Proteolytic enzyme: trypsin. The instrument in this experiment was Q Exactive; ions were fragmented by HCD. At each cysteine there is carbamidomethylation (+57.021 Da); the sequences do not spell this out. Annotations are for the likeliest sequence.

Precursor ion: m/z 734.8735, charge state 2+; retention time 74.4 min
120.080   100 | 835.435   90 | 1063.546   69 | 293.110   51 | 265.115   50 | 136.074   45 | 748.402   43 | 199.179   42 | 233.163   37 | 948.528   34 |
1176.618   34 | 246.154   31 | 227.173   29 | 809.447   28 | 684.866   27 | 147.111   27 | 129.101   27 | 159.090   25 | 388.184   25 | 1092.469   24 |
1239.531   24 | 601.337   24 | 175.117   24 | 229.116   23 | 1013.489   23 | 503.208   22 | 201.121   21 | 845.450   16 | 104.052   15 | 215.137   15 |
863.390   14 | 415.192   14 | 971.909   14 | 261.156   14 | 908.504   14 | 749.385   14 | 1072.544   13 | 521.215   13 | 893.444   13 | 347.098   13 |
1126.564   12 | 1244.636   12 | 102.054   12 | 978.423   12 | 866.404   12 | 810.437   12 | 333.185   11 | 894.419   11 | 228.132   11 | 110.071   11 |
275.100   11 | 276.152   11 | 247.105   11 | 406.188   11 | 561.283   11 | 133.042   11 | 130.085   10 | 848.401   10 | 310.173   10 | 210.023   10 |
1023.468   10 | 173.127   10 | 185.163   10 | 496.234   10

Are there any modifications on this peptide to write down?
Negative.

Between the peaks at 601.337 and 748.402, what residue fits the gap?
The peaks are 147.065 apart, matching phenylalanine (F) with residue mass 147.068.

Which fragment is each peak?
175.117 [y(1)]; 246.154 [y(2)]; 601.337 [y(5)]; 748.402 [y(6)]; 835.435 [y(7)]; 1063.546 [y(9)]; 1176.618 [y(10)]; 293.110 [b(2)]; 521.215 [b(4)]; 275.100 [b(2)-H2O]; 388.184 [b(3)-H2O]; 503.208 [b(4)-H2O]; 102.054 [a(1)]; 265.115 [a(2)]; 173.127 [internal LS-CO]; 201.121 [internal LS]; 229.116 [internal LD]; 120.080 [imm. F]; 136.074 [imm. Y]

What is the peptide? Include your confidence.
  EYLDLSFNQIAR (confidence 99%)